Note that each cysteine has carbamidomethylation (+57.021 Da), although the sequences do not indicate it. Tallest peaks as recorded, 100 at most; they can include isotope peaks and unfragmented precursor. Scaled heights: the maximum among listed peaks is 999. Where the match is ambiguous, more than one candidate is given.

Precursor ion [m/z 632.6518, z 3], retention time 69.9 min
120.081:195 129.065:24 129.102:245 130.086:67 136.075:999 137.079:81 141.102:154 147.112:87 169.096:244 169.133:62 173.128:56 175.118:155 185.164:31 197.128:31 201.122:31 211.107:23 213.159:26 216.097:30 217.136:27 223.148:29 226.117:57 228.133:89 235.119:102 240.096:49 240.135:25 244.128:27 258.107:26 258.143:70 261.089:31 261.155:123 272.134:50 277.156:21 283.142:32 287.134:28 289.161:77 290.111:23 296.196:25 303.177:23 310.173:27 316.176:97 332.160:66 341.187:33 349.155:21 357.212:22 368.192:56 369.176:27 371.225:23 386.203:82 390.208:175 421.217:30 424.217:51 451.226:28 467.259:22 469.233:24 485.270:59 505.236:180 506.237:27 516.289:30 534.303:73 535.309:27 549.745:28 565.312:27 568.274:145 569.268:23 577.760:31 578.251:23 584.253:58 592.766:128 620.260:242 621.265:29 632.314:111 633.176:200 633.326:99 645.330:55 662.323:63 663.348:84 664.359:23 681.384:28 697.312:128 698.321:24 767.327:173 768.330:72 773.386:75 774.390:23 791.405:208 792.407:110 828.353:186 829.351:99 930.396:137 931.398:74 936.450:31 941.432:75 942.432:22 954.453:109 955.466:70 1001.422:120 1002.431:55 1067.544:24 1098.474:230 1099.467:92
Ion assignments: 120.081 = imm. F, 136.075 = imm. Y, 137.079 = imm. Y M+1, 141.102 = internal-PA-CO, 169.096 = internal-PA, 169.133 = internal-VP-CO, 173.128 = internal-TV-CO, 175.118 = y1, 185.164 = internal-VI-CO, 197.128 = internal-VP, 201.122 = internal-TV, 211.107 = b2-NH3, 213.159 = internal-VI, 216.097 = internal-QS, 228.133 = b2, 240.135 = internal-SAV-H2O, 258.143 = internal-SAV, 287.134 = internal-QSA, 303.177 = y2, 332.160 = internal-PAY, 368.192 = b4-H2O, 369.176 = b4-NH3, 371.225 = internal-SAVI, 386.203 = b4, 390.208 = y3, 467.259 = b5-H2O, 485.270 = b5, 505.236 = y4, 506.237 = y4 M+1, 549.745 = y9 2+, 620.260 = y5, 621.265 = y5 M+1, 681.384 = b7-H2O, 767.327 = y6, 768.330 = y6 M+1, 791.405 = y14 2+, 930.396 = y7, 931.398 = y7 M+1, 1001.422 = y8, 1002.431 = y8 M+1, 1098.474 = y9
First choice: VQSAVITVPAYFN[Deamidated]DSQR [near certain]
Modifications: deamidation on N13
Formula: C84H130N22O28
Monoisotopic mass: 1894.9425 Da
Precursor mass error: -4.7 ppm
Matched intensity: 55%
Bond coverage: 13 of 16
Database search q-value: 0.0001
Observed mass: 1894.934 Da

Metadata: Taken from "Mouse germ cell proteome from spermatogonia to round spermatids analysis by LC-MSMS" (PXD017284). The specimen is from Mus musculus. Sample conditions: material: male germ cells; fraction: fraction 3. For digestion, trypsin was used. Run on Q Exactive HF, fragmented with HCD.